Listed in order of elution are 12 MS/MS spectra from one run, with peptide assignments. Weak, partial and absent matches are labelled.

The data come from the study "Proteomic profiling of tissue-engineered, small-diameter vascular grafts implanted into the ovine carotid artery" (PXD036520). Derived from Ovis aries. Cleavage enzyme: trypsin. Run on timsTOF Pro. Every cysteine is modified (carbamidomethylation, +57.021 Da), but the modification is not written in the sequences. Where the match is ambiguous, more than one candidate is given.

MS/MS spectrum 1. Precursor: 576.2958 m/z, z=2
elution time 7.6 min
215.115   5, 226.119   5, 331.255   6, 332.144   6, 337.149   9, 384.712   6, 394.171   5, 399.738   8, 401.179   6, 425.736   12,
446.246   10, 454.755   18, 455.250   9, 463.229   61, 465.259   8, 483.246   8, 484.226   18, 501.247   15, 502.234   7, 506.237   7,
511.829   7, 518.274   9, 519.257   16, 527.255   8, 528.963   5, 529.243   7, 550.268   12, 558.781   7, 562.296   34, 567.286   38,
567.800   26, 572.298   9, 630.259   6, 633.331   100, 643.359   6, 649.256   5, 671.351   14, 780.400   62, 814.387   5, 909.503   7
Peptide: ENKFAVGSGSR
Probability: 99%
Modified residues: none | Bond coverage: 5 of 10 | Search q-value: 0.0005
Peak annotations: 633.331 = y7 | 780.400 = y8 | 463.229 = y5 | 567.286 = prec-H2O(2+) | 562.296 = y6 | 454.755 = y9(2+) | 519.257 = b4 | 501.247 = b4-H2O | 671.351 = b6-H2O | 502.234 = b4-NH3

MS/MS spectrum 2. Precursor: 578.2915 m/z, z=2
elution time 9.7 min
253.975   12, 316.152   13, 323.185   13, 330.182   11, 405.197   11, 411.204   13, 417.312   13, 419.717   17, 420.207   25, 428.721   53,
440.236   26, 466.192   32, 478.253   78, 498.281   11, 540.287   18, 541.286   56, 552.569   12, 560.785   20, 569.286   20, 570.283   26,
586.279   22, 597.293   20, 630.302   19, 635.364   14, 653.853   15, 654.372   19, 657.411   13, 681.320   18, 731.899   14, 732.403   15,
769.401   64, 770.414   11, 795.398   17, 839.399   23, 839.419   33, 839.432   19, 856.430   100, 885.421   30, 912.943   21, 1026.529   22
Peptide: EAVSDLTQHR
Probability: 99%
Modified residues: none | Bond coverage: 7 of 9 | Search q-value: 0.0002
Peak annotations: 856.430 = y7 | 478.253 = y8(2+) | 769.401 = y6 | 541.286 = y4 | 428.721 = y7(2+) | 440.236 = y3 | 420.207 = y7-NH3(2+) | 839.399 = y7-NH3 | 1026.529 = y9 | 569.286 = prec-H2O(2+) | 597.293 = b6-H2O | 654.372 = y5 | 419.717 = y7-H2O(2+) | 316.152 = int(SDL)

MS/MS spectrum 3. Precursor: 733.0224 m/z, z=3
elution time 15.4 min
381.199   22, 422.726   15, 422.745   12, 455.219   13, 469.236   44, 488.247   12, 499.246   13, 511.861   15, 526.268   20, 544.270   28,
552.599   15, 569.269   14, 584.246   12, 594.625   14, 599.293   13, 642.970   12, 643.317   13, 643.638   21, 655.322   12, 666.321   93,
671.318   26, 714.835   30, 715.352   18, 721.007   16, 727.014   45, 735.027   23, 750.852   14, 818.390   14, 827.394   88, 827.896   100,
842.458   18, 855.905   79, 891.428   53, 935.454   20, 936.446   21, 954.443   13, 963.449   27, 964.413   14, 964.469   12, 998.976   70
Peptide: SLAGSAGPGASSGPSGDHSELVTR
Probability: 90%
Modified residues: none | Bond coverage: 8 of 23 | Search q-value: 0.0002
Peak annotations: 827.896 = y17(2+) isotope | 827.394 = y17(2+) | 855.905 = y18(2+) | 998.976 = y22(2+) | 891.428 = y19(2+) | 727.014 = prec-H2O(3+) | 469.236 = b6-H2O | 714.835 = y14(2+) | 544.270 = b7 | 963.449 = y21(2+) | 671.318 = y13(2+) | 526.268 = b7-H2O | 818.390 = y17-H2O(2+) | 599.293 = y11(2+) | 954.443 = y21-H2O(2+)

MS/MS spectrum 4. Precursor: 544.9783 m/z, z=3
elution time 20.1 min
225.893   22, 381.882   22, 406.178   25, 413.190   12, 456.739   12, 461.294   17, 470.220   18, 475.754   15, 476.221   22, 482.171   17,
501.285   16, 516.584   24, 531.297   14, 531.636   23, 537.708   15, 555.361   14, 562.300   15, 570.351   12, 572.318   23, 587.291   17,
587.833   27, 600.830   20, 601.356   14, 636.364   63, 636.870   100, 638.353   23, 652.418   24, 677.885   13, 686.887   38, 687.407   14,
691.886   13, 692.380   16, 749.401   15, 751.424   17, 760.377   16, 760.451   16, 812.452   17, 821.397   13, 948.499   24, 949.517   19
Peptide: IFTPLLHHIEREK
Probability: 90%
Modified residues: none | Bond coverage: 5 of 12 | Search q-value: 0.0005
Peak annotations: 636.364 = y10(2+) | 686.887 = y11(2+) | 587.833 = y9(2+) | 948.499 = y7 | 531.297 = y8(2+) | 677.885 = y11-H2O(2+)

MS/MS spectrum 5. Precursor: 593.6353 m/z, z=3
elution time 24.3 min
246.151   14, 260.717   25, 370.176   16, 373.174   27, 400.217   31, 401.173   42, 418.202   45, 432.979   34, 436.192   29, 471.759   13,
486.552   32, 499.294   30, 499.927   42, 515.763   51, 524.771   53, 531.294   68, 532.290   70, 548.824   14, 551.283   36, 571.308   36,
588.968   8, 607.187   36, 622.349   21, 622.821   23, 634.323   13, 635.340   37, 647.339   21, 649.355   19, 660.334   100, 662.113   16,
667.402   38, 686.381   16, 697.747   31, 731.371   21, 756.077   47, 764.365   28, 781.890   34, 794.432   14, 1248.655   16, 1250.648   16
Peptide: EVSGIKAAYEAELGDAR
Probability: 90%
Modified residues: none | Bond coverage: 5 of 16 | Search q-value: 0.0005
Peak annotations: 660.334 = y6 | 531.294 = y5 | 524.771 = b10(2+) | 515.763 = b10-H2O(2+) | 418.202 = y4 | 401.173 = y4-NH3 | 551.283 = b11-H2O(2+) | 373.174 = b4 | 731.371 = y7

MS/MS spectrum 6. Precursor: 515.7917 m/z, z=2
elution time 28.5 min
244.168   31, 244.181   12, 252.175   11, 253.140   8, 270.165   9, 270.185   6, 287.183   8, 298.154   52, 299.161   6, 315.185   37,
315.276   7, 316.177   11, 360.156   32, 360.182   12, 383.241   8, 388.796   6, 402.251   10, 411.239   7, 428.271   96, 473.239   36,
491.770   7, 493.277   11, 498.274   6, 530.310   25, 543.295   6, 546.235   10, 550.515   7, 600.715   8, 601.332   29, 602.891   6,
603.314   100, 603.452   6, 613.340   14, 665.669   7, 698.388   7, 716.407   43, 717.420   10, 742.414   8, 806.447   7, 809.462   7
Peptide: WKIPFDPK
Probability: 85%
Not ruled out: something unlisted (confidence 15%)
Modified residues: none | Bond coverage: 3 of 7 | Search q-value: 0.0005
Peak annotations: 428.271 = b3 | 716.407 = y6 | 315.185 = b2 | 244.168 = y2

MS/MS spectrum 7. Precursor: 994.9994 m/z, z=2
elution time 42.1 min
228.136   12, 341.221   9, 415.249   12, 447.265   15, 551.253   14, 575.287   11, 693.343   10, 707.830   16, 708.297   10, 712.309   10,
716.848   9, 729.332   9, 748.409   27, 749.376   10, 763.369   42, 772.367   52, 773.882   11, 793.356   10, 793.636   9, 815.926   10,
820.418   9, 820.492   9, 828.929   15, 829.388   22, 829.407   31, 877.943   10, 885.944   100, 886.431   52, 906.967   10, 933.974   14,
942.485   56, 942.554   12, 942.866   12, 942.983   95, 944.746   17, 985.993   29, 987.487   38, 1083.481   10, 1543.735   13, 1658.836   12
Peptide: DGKLHSGIDFGDTSIINLS
Probability: 60%
Not ruled out: something unlisted (confidence 40%)
Peak annotations: 885.944 = b17(2+) | 942.983 = b18(2+) isotope | 942.485 = b18(2+) | 772.367 = b15(2+) | 763.369 = b15-H2O(2+) | 985.993 = prec-H2O(2+) | 828.929 = b16(2+) | 933.974 = b18-NH3(2+) | 1543.735 = b15 | 820.418 = b16-NH3(2+) | 341.221 = int(IIN)

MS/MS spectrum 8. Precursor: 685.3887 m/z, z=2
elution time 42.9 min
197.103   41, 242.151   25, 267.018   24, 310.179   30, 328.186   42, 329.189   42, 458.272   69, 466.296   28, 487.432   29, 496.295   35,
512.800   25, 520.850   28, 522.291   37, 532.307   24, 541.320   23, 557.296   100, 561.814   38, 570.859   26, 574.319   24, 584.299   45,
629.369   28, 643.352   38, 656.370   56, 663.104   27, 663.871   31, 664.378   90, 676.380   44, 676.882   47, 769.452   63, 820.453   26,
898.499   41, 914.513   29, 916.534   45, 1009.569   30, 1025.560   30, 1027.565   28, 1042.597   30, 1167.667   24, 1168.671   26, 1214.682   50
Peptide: [Acetyl]-ATIQQLVGRWR
Probability: 90%
Modified residues: acetylation on the N-terminus | Bond coverage: 4 of 10 | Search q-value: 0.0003
Peak annotations: 557.296 = y4-NH3 | 769.452 = y6-NH3 | 656.370 = y5-NH3 | 676.882 = prec-NH3(2+) | 584.299 = b5 | 676.380 = prec-H2O(2+) | 328.186 = b3 | 496.295 = b9-H2O(2+) | 310.179 = b3-H2O | 1042.597 = y8 | 1009.569 = b9 | 1025.560 = y8-NH3 | 574.319 = y4

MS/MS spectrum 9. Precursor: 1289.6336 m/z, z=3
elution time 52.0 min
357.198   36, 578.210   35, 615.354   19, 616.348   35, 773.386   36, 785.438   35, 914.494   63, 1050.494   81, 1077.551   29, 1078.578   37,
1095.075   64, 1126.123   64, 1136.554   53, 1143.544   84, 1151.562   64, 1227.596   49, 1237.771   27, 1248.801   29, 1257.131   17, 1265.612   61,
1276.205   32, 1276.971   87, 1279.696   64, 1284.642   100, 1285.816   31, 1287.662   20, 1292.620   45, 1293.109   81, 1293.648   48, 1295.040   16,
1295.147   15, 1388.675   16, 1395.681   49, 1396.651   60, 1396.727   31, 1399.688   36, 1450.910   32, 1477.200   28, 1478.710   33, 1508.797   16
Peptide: KMWGWLWTEAGAQSELENALGIGGFGYPAMAAINAR
Probability: 60%
Not ruled out: something unlisted (confidence 40%)
Peak annotations: 1284.642 = b24-H2O(2+) | 1050.494 = b18-H2O(2+) | 1151.562 = b20(2+) | 914.494 = y9 | 1227.596 = b22-H2O(2+) | 1395.681 = y14 | 1293.648 = b24(2+) | 1399.688 = b12-H2O | 1077.551 = y10 | 1477.200 = b27(2+) | 615.354 = y6 | 1508.797 = y15

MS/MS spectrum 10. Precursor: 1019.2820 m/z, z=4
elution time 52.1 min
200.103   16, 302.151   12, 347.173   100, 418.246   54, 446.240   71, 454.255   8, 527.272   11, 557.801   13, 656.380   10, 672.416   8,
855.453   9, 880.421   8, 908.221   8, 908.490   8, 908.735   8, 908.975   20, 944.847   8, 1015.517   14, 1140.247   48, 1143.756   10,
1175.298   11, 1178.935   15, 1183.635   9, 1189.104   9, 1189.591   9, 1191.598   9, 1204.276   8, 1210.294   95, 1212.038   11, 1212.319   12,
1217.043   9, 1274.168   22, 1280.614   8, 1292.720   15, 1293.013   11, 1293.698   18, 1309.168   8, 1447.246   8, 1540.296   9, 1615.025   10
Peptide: AQFVPLPGSVSVEFAVAATDCIAKEVVDPTKCNLLAEK
Probability: 60%
Not ruled out: something unlisted (confidence 40%)
Peak annotations: 347.173 = b3 | 1210.294 = y34(3+) | 446.240 = b4 | 418.246 = a4 | 1140.247 = y32(3+) | 1293.698 = b13-H2O | 200.103 = b2 | 656.380 = b6

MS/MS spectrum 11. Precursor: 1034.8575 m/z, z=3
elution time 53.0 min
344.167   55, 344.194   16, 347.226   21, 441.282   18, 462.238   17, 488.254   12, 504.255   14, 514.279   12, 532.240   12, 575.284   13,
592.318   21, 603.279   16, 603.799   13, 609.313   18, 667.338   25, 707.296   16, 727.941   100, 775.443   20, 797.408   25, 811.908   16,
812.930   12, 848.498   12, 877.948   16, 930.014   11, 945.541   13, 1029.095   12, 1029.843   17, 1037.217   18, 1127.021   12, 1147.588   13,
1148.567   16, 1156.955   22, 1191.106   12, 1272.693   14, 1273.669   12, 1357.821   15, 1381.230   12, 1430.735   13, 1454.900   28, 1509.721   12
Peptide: [Acetyl]-AMVSEFLKQAWFIENEEQEYIKTVK
Probability: 90%
Modified residues: acetylation on the N-terminus | Bond coverage: 7 of 24 | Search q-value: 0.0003
Peak annotations: 344.167 = b3 | 667.338 = b11(2+) | 797.408 = b13(2+) | 347.226 = y3 | 441.282 = int(LKQA) | 707.296 = b6 | 811.908 = y13(2+) | 1147.588 = b10 | 1509.721 = y12

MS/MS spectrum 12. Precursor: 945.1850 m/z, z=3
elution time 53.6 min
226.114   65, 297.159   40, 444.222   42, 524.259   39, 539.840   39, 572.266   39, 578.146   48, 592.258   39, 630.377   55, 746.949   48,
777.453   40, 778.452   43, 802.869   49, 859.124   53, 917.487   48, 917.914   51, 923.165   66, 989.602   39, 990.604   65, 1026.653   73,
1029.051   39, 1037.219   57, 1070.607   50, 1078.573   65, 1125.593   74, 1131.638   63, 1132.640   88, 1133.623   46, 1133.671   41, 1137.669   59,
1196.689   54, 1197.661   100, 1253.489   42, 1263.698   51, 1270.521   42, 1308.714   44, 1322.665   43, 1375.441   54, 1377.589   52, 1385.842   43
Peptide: LGGSQEEQITNAIDKLFVLFGAEILK
Probability: 60%
Not ruled out: something unlisted (confidence 40%)
Peak annotations: 1131.638 = y20(2+) | 630.377 = y6 | 746.949 = y13(2+) | 297.159 = b4-H2O | 777.453 = y7 | 572.266 = b6 | 989.602 = y9 | 1029.051 = b19(2+)